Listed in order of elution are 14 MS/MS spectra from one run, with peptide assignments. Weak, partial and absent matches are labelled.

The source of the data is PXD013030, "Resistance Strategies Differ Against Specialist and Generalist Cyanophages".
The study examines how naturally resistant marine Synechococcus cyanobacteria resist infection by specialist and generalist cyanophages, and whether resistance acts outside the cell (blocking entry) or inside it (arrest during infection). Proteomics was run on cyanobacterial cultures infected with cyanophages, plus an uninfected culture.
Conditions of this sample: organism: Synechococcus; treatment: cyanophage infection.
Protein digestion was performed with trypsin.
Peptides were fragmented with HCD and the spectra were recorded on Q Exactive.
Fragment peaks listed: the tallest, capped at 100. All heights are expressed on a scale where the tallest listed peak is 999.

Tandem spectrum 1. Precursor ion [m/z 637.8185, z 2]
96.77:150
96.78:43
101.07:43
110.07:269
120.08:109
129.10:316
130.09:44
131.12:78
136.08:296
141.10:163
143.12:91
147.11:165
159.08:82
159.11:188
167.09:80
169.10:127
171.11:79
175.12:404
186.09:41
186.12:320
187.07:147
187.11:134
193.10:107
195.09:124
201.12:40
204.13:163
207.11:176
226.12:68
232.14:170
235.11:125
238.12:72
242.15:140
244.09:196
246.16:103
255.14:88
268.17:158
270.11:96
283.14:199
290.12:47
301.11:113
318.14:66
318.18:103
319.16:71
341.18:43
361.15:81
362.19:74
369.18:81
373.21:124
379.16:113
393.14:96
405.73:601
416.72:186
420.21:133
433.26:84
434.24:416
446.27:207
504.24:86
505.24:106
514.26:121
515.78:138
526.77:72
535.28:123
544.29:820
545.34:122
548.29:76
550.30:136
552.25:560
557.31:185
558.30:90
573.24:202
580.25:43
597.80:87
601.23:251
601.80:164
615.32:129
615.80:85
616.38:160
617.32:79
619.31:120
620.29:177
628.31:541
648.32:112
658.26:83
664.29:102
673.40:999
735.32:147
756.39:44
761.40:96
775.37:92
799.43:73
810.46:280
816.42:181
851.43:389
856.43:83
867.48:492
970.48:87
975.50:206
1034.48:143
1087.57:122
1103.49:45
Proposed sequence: ADGYGHGAVTVAR selected as M+1 - 0.99
What each peak is: immonium H = 110.07 | immonium Y = 136.08 | AV-CO internal = 143.12 | a_2 = 159.08 | GH-CO internal = 167.09 | AV internal = 171.11 | y_1 = 175.12 | b_2 = 187.07 | GH internal = 195.09 | VT internal = 201.12 | b_3 = 244.09 | y_2 = 246.16 | DGYG internal = 393.14 | y_8++ = 405.73 | y_9++ = 434.24 | y_4 = 446.27 | y_10++ = 515.78 | y_11-H2O++ = 535.28 | y_11++ = 544.29 | y_5 = 545.34 | a_6 = 573.24 | b_6 = 601.23 | y_12++ = 601.80 | y_6 = 616.38 | prec-H2O++ = 628.31 | b_7 = 658.26 | y_7 = 673.40 | y_8 = 810.46 | y_9 = 867.48 | y_11 = 1087.57

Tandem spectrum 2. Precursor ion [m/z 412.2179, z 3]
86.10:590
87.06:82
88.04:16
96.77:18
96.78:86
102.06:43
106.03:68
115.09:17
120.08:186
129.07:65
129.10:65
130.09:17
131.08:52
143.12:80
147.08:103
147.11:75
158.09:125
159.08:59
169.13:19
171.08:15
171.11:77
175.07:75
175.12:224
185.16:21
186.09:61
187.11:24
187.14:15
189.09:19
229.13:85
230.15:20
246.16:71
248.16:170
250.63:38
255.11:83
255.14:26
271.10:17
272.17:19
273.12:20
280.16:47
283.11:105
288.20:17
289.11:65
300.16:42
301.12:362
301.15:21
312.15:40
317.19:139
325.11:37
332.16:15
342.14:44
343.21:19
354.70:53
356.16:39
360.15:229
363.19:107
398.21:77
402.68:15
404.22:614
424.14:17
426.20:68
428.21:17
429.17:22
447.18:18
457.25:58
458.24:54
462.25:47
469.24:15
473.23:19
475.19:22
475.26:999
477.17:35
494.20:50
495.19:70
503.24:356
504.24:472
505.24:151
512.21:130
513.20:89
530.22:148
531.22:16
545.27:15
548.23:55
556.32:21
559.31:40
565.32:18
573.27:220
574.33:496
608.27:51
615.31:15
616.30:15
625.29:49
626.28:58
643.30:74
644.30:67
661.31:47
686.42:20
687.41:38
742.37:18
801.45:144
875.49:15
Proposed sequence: SSNASTIVASAAR - 0.99
Specificity: one end was not made by the enzyme
What each peak is: immonium L/I = 86.10 | immonium N = 87.06 | AS-CO internal = 131.08 | VA-CO internal = 143.12 | a_2 = 147.08 | y_1-NH3 = 158.09 | AS internal = 159.08 | ST-H2O internal = 171.08 | VA internal = 171.11 | b_2 = 175.07 | y_1 = 175.12 | NA internal = 186.09 | ST internal = 189.09 | y_2-NH3 = 229.13 | y_2 = 246.16 | SNA-H2O internal = 255.11 | b_3-H2O = 271.10 | SNA internal = 273.12 | b_3 = 289.11 | y_3-NH3 = 300.16 | ASAA internal = 301.15 | y_3 = 317.19 | a_4 = 332.16 | b_4-H2O = 342.14 | b_4 = 360.15 | y_4 = 404.22 | b_5-H2O = 429.17 | b_5 = 447.18 | y_5-H2O = 457.25 | y_5-NH3 = 458.24 | y_5 = 475.26 | b_6-H2O = 530.22 | b_6 = 548.23 | y_6-H2O = 556.32 | y_6 = 574.33 | b_7-H2O = 643.30 | b_7 = 661.31 | y_7 = 687.41 | b_8-H2O = 742.37 | y_9 = 875.49

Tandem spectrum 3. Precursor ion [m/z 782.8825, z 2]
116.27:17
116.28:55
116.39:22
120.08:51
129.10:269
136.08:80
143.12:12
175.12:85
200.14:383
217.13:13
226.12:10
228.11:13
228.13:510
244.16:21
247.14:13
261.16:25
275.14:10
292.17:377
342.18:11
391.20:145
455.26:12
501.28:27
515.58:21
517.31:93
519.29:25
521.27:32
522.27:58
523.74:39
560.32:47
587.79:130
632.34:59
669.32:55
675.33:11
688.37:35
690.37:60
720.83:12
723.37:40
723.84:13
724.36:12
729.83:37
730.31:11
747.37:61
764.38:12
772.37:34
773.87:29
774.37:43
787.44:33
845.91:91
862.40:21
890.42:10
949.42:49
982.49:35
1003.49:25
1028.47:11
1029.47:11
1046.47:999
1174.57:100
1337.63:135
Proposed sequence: (+57.02)-GLYKPSDDDQLTR - 0.65
What each peak is: immonium Y = 136.08 | y_1 = 175.12 | a_2 = 200.14 | b_2 = 228.13 | YK internal = 292.17 | b_3 = 391.20 | b_4-H2O = 501.28 | y_4 = 517.31 | b_4 = 519.29 | y_9++ = 523.74 | y_10++ = 587.79 | y_5 = 632.34 | y_11++ = 669.32 | y_6 = 747.37 | prec-NH3++ = 774.37 | y_7 = 862.40 | y_8 = 949.42 | y_9-H2O = 1028.47 | y_9-H2O isotope = 1029.47 | y_9 = 1046.47 | y_10 = 1174.57 | y_11 = 1337.63

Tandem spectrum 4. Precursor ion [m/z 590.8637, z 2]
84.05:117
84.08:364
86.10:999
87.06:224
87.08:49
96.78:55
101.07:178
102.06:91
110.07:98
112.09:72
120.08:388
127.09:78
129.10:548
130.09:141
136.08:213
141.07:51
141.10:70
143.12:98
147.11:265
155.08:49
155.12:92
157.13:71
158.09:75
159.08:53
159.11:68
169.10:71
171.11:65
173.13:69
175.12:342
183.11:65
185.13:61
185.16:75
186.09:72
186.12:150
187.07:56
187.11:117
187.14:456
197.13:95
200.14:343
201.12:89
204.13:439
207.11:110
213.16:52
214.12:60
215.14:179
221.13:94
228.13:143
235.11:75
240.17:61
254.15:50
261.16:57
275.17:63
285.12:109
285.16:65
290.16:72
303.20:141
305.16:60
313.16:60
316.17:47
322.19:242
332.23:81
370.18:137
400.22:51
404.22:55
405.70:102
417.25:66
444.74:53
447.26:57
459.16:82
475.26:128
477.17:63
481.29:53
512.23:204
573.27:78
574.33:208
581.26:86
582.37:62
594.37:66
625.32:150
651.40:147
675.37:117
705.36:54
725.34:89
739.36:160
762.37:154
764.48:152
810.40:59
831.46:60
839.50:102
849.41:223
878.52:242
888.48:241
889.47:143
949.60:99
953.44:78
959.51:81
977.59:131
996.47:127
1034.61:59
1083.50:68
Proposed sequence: (+57.02)-RPAVLGINVGK - 0.55
What each peak is: immonium K-NH3 = 84.08 | immonium L/I = 86.10 | immonium N = 87.06 | immonium R-NH3 = 112.09 | y_1-H2O = 129.10 | y_1-NH3 = 130.09 | y_1 = 147.11 | y_2-H2O = 186.12 | y_2-NH3 = 187.11 | y_2 = 204.13 | GIN internal = 285.16 | y_3 = 303.20 | y_4-NH3 = 400.22 | y_4 = 417.25 | b_4 = 481.29 | b_5 = 594.37 | b_6 = 651.40 | b_7 = 764.48 | b_8 = 878.52 | a_9 = 949.60 | b_9 = 977.59 | b_10 = 1034.61

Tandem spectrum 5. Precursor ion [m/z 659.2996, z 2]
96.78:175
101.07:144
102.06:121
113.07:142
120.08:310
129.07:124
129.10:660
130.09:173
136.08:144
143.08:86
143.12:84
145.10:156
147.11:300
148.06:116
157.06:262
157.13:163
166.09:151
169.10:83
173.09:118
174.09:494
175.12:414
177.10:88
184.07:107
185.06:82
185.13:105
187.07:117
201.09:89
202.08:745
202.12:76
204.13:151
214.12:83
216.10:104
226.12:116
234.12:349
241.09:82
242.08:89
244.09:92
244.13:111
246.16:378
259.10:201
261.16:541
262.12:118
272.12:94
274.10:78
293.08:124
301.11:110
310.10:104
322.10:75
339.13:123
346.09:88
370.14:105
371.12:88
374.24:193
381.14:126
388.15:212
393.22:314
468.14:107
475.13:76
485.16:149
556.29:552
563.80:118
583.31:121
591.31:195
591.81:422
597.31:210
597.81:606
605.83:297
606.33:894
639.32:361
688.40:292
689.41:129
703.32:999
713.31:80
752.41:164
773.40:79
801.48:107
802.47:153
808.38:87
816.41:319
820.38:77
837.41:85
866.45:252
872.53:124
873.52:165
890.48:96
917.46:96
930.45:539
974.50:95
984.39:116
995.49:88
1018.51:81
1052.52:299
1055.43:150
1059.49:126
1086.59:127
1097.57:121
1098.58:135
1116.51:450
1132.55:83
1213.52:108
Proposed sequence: NSGENIM(+15.99)YFAR - 0.99
Specificity: one end was not made by the enzyme
What each peak is: immonium E = 102.06 | immonium F = 120.08 | immonium Y = 136.08 | a_2 = 174.09 | y_1 = 175.12 | b_2-H2O = 184.07 | b_2-NH3 = 185.06 | b_2 = 202.08 | b_3-H2O = 241.09 | b_3-NH3 = 242.08 | y_2 = 246.16 | b_3 = 259.10 | SGE internal = 274.10 | GEN internal = 301.11 | b_4-H2O = 370.14 | b_4-NH3 = 371.12 | b_4 = 388.15 | y_3 = 393.22 | b_5-NH3 = 485.16 | y_4 = 556.29 | y_5-CH4SO = 639.32 | y_5 = 703.32 | y_6-CH4SO = 752.41 | y_6 = 816.41 | y_7-CH4SO = 866.45 | y_7 = 930.45 | y_8-CH4SO = 995.49 | y_9-CH4SO = 1052.52 | y_8 = 1059.49 | y_9 = 1116.51

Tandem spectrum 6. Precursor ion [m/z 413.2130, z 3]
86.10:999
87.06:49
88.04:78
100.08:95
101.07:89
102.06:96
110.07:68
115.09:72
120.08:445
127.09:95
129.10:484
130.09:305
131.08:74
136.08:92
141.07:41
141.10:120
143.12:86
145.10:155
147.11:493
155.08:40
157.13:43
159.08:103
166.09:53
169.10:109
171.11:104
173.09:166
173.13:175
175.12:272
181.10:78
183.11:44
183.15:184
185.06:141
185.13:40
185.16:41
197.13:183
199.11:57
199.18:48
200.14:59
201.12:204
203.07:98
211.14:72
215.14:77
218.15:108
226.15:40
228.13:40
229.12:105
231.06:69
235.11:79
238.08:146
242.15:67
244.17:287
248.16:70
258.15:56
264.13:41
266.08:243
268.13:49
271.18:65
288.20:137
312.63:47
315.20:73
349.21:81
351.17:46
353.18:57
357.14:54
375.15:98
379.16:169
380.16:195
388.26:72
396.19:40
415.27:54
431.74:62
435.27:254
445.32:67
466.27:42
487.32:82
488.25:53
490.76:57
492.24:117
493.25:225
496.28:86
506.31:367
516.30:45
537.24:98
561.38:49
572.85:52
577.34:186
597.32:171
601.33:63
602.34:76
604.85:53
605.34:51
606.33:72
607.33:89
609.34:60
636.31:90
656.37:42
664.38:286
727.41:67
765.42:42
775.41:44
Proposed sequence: ATSDPTSAAFLR selected as M+1 - 0.99
What each peak is: immonium L/I = 86.10 | immonium D = 88.04 | immonium F = 120.08 | a_2 = 145.10 | b_2-H2O = 155.08 | b_2 = 173.09 | y_1 = 175.12 | y_2-NH3 = 271.18 | y_2 = 288.20 | b_4-H2O = 357.14 | b_4 = 375.15 | y_8++ = 431.74 | y_3 = 435.27 | y_4 = 506.31 | y_5 = 577.34 | y_6 = 664.38 | y_7 = 765.42

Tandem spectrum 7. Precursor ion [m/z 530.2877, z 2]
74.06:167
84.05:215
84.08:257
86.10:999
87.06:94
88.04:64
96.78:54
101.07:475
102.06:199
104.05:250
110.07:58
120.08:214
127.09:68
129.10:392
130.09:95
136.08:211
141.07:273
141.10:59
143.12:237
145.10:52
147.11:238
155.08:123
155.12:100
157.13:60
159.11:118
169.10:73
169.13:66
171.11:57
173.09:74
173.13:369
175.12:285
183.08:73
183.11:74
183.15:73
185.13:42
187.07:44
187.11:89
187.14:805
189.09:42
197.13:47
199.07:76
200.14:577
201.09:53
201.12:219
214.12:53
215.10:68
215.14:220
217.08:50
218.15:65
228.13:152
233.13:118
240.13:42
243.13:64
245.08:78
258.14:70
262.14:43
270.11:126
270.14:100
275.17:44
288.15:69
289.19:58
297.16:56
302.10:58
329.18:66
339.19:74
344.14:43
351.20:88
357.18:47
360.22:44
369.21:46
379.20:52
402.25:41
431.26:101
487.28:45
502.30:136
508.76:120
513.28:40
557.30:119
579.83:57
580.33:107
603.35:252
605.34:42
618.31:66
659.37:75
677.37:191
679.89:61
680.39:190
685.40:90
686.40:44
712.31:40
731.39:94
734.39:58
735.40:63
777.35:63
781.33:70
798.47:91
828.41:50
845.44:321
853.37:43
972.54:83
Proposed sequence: TLNLN(+0.98)DLQK - 0.85
What each peak is: a_1 = 74.06 | immonium Q-NH3 = 84.05 | immonium K-NH3 = 84.08 | immonium L/I = 86.10 | immonium N = 87.06 | immonium D = 88.04 | immonium Q = 101.07 | y_1-H2O = 129.10 | y_1-NH3 = 130.09 | y_1 = 147.11 | a_2 = 187.14 | b_2-H2O = 197.13 | b_2 = 215.14 | y_2-NH3 = 258.14 | y_2 = 275.17 | b_3 = 329.18 | LN(+0.98)D internal = 344.14 | DLQ internal = 357.18 | y_5 = 618.31 | y_6 = 731.39 | y_7-NH3 = 828.41 | y_7 = 845.44

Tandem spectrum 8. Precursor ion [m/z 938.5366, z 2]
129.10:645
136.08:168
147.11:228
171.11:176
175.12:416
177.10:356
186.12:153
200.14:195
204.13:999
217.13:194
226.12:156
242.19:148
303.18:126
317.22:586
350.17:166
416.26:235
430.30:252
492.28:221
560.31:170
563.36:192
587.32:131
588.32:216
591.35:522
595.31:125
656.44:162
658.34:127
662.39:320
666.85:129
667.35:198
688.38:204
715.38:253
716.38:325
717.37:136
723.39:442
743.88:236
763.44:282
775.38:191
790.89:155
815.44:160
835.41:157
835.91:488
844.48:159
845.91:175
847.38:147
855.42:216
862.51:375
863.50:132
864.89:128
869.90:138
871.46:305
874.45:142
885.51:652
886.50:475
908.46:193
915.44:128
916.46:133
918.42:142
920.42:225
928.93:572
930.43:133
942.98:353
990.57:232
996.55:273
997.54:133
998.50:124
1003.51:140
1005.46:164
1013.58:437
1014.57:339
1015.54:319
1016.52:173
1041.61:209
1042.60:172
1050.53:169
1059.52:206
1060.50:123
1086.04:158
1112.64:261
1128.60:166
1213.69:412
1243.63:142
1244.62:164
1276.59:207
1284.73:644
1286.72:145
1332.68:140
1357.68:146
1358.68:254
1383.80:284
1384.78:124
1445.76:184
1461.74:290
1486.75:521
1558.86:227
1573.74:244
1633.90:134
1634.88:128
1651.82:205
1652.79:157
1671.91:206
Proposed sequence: KLSYVATVQGNGNLLIGK selected as M+1 - 0.99
What each peak is: y_1-H2O = 129.10 | immonium Y = 136.08 | y_1 = 147.11 | y_2-H2O = 186.12 | y_2 = 204.13 | b_2 = 242.19 | y_3 = 317.22 | SYV internal = 350.17 | y_4 = 430.30 | b_4 = 492.28 | b_5 = 591.35 | b_13-NH3++ = 658.34 | b_6 = 662.39 | b_13++ = 666.85 | b_13++ isotope = 667.35 | b_14++ = 723.39 | b_7 = 763.44 | b_8-H2O = 844.48 | b_8 = 862.51 | y_9 = 885.51 | b_9 = 990.57 | y_10-NH3 = 996.55 | y_10 = 1013.58 | y_11 = 1112.64 | y_12 = 1213.69 | y_13 = 1284.73 | b_13 = 1332.68 | y_14 = 1383.80 | b_14 = 1445.76 | b_15 = 1558.86 | y_16 = 1633.90 | b_16 = 1671.91

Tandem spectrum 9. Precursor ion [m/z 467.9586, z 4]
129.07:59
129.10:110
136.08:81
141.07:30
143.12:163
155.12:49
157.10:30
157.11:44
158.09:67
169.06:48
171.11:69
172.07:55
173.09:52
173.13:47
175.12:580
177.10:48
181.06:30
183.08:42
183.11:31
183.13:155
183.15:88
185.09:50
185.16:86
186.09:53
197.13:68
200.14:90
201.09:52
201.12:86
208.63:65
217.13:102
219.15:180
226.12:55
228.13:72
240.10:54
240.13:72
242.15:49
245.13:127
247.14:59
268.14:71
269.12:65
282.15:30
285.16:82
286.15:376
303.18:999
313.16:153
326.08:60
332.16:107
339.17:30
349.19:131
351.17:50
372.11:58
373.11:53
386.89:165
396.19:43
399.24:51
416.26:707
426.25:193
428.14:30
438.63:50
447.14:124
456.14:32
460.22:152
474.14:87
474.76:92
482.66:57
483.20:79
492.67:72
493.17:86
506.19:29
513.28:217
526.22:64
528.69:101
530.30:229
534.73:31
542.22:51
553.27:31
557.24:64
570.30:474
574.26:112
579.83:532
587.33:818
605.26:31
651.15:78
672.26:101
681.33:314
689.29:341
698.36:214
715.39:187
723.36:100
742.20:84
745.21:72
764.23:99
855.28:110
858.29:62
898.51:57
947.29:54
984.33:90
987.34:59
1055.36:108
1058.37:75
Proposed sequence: FPSQNDLEAVQGNIQR, carrying an iron(III) ion in place of three protons (+52.911 Da) at an undetermined site - 0.90
What each peak is: AV-CO internal = 143.12 | PS-CO internal = 157.10 | y_1-H2O = 157.11 | y_1-NH3 = 158.09 | AV internal = 171.11 | GN internal = 172.07 | EA-CO internal = 173.09 | y_1 = 175.12 | EA-H2O internal = 183.08 | PS internal = 185.09 | QG internal = 186.09 | VQ-CO internal = 200.14 | EA internal = 201.09 | y_3++ = 208.63 | a_2 = 217.13 | VQ internal = 228.13 | IQ internal = 242.15 | b_2 = 245.13 | y_2-NH3 = 286.15 | y_2 = 303.18 | b_3 = 332.16 | y_3-NH3 = 399.24 | y_3 = 416.26 | b_4 = 460.22 | y_4-NH3 = 513.28 | y_4 = 530.30 | b_5-NH3 = 557.24 | y_5-NH3 = 570.30 | b_5 = 574.26 | y_5 = 587.33 | y_6-NH3 = 698.36 | y_6 = 715.39 | b_6 = 742.20 | b_7 = 855.28 | b_8 = 984.33 | b_9 = 1055.36

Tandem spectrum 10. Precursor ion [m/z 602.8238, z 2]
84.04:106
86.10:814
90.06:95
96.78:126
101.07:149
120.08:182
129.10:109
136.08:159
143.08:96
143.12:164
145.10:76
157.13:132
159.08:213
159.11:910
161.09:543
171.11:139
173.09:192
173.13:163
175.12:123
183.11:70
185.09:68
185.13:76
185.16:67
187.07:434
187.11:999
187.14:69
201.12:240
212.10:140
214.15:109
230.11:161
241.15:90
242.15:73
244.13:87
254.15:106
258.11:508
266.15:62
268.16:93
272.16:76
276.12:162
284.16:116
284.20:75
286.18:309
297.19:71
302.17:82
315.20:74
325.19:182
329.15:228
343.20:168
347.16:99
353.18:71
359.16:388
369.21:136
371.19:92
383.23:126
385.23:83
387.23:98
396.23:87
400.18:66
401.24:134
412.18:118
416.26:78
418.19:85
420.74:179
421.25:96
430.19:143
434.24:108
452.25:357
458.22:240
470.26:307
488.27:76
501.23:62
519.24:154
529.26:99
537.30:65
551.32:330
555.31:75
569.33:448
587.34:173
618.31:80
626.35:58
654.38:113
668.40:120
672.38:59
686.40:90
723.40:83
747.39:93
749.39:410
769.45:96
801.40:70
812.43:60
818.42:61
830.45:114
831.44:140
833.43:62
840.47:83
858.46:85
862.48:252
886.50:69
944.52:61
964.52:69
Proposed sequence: SVVTTVVTAADAA - 0.99
Specificity: one end was not made by the enzyme
What each peak is: y_1 = 90.06 | y_2-H2O = 143.08 | a_2 = 159.11 | y_2 = 161.09 | b_2 = 187.11 | TAA internal = 244.13 | VTA-H2O internal = 254.15 | y_3-H2O = 258.11 | b_3-H2O = 268.16 | VTA internal = 272.16 | y_3 = 276.12 | VTT-H2O internal = 284.16 | b_3 = 286.18 | VTT internal = 302.17 | y_4-H2O = 329.15 | VTAA internal = 343.20 | y_4 = 347.16 | TAAD internal = 359.16 | b_4-H2O = 369.21 | b_4 = 387.23 | y_5-H2O = 400.18 | VVTT internal = 401.24 | y_5 = 418.19 | b_5-H2O = 470.26 | b_5 = 488.27 | y_6-H2O = 501.23 | y_6 = 519.24 | b_6-H2O = 569.33 | b_6 = 587.34 | y_7 = 618.31 | b_7-H2O = 668.40 | b_7 = 686.40 | b_8-H2O = 769.45 | y_9 = 818.42 | b_9-H2O = 840.47

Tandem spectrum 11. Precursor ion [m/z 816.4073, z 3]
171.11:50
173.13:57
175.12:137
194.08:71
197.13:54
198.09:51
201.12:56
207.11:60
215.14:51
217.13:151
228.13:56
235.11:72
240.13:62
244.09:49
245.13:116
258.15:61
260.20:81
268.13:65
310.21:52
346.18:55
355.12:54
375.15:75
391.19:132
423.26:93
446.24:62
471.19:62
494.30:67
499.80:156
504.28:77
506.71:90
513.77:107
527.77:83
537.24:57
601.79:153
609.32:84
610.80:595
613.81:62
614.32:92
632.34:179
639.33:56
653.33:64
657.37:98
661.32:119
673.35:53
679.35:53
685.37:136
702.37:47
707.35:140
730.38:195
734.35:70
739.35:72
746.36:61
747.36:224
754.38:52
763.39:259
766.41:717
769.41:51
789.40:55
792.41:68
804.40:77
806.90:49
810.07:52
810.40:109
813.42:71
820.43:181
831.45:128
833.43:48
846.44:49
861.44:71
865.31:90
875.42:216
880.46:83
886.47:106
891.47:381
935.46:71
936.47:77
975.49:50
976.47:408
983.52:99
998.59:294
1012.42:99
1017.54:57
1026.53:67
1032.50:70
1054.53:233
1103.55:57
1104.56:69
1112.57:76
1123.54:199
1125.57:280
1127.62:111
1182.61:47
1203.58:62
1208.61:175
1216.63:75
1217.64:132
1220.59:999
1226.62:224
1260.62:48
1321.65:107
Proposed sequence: VQN(+0.98)GHGLIAYATPFTQDQLSER selected as M+1 - 0.90
What each peak is: GL internal = 171.11 | LS-CO internal = 173.13 | y_1 = 175.12 | LS internal = 201.12 | AY-CO internal = 207.11 | PF-CO internal = 217.13 | b_2 = 228.13 | AY internal = 235.11 | QN(+0.98) internal = 244.09 | PF internal = 245.13 | TPF internal = 346.18 | y_3 = 391.19 | b_9++ = 446.24 | y_4 = 504.28 | b_10++ = 527.77 | b_5 = 537.24 | y_10-H2O++ = 601.79 | y_10++ = 610.80 | b_12++ = 613.81 | y_5 = 632.34 | b_13-H2O++ = 653.33 | y_11++ = 661.32 | a_7 = 679.35 | b_7 = 707.35 | y_6 = 747.36 | prec-H2O+++ = 810.07 | prec-NH3+++ = 810.40 | b_8 = 820.43 | y_7 = 875.42 | b_9 = 891.47 | y_8 = 976.47 | b_10 = 1054.53 | y_9 = 1123.54 | b_11 = 1125.57 | b_12-H2O = 1208.61 | y_10 = 1220.59 | b_12 = 1226.62 | y_11 = 1321.65

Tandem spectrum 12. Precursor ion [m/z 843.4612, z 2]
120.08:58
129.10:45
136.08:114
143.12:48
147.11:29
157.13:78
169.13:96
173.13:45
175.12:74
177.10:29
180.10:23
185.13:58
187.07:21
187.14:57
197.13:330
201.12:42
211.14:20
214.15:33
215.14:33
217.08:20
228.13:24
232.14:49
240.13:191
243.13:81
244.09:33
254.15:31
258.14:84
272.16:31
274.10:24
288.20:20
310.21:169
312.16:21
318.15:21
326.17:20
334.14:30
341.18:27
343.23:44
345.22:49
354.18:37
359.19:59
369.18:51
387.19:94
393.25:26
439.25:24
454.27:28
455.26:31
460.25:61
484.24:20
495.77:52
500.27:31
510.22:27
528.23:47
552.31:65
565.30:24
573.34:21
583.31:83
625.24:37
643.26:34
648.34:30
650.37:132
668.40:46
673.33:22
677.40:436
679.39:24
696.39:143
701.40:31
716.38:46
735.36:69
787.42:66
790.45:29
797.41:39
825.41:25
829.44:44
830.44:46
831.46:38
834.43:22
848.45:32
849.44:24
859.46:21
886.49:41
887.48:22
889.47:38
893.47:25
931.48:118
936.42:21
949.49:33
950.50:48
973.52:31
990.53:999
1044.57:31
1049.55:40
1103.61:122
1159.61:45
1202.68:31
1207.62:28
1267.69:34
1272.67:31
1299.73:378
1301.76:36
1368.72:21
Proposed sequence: GSLEPVIPTDP(+15.99)LIYR - 0.50
What each peak is: immonium Y = 136.08 | PV-CO internal = 169.13 | SL-CO internal = 173.13 | y_1 = 175.12 | PV internal = 197.13 | SL internal = 201.12 | IP internal = 211.14 | LE-CO internal = 215.14 | TD internal = 217.08 | b_3-H2O = 240.13 | LE internal = 243.13 | b_3 = 258.14 | PVI internal = 310.21 | EPV internal = 326.17 | a_4 = 359.19 | b_4-H2O = 369.18 | b_4 = 387.19 | LEPV internal = 439.25 | b_5 = 484.24 | y_8++ = 495.77 | y_9++ = 552.31 | b_6-H2O = 565.30 | b_6 = 583.31 | y_11++ = 650.37 | a_7 = 668.40 | y_5 = 677.40 | b_7 = 696.39 | y_7 = 893.47 | y_8 = 990.53 | y_9 = 1103.61 | y_10 = 1202.68 | y_11 = 1299.73

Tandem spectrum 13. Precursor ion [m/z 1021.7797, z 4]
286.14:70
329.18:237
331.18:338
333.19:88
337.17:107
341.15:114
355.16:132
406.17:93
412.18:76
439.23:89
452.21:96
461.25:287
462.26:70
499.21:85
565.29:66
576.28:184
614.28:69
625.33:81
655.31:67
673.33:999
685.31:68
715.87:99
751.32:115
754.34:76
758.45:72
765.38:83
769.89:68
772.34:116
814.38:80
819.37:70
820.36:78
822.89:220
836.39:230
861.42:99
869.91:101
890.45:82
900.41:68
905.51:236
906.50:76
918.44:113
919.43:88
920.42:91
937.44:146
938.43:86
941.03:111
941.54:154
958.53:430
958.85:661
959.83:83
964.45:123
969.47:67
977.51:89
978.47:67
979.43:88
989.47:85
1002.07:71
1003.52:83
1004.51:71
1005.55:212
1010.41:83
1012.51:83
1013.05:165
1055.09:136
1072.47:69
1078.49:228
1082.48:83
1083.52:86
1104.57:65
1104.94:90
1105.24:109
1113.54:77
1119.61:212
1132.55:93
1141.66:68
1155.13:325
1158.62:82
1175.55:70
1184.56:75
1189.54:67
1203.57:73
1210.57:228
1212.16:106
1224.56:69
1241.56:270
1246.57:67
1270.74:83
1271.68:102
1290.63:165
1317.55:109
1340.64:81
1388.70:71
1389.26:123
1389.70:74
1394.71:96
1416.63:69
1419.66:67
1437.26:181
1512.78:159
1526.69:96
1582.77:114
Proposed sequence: SSVPNEASPVNQPPEQIAEVEAPVVEVKDQVAEQVTLR selected as M+1 - 0.90
What each peak is: b_6 = 614.28 | b_7 = 685.31 | b_8-H2O = 754.34 | b_8 = 772.34 | y_16++ = 905.51 | y_17++ = 941.03 | y_17++ isotope = 941.54 | y_26+++ = 958.53 | y_18++ = 1005.55 | y_19++ = 1055.09 | y_30+++ = 1104.57 | y_20++ = 1119.61 | y_21++ = 1155.13 | y_10 = 1158.62 | b_12 = 1210.57 | y_26++ = 1437.26

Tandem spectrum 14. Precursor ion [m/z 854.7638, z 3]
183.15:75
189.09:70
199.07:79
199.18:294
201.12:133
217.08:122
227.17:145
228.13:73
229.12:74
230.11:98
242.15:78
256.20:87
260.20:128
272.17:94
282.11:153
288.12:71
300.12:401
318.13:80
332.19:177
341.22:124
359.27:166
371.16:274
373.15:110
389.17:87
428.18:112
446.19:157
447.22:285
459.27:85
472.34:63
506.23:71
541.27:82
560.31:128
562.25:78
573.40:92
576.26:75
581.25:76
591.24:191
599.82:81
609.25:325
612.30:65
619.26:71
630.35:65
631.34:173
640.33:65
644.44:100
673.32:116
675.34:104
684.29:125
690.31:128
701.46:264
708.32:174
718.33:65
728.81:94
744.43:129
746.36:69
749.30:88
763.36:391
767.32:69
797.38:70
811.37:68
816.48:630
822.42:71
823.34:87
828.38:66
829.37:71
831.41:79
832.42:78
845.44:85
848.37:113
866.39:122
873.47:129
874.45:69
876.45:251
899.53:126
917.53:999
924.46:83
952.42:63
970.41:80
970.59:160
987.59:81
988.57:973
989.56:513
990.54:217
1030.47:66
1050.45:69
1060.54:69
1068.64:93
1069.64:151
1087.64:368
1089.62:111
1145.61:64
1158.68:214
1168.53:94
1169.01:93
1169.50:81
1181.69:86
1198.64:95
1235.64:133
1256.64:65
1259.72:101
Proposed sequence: DTTAGYVDFGSSTTAVATN(+0.98)GATIVLK selected as M+1 - 0.90
What each peak is: a_2 = 189.09 | b_2-H2O = 199.07 | b_2 = 217.08 | TAG internal = 230.11 | AVA internal = 242.15 | y_2 = 260.20 | ATN(+0.98) internal = 288.12 | b_3-H2O = 300.12 | b_3 = 318.13 | y_3 = 359.27 | b_4-H2O = 371.16 | b_4 = 389.17 | b_5-H2O = 428.18 | b_5 = 446.19 | y_9++ = 459.27 | y_4 = 472.34 | y_5 = 573.40 | b_6-H2O = 591.24 | b_6 = 609.25 | y_6 = 644.44 | b_7-H2O = 690.31 | y_7 = 701.46 | b_7 = 708.32 | y_8 = 816.48 | b_8 = 823.34 | y_9-H2O = 899.53 | y_9 = 917.53 | b_9-H2O = 952.42 | b_9 = 970.41 | y_10 = 988.57 | y_11-H2O = 1069.64 | y_11 = 1087.64 | y_12 = 1158.68 | y_13 = 1259.72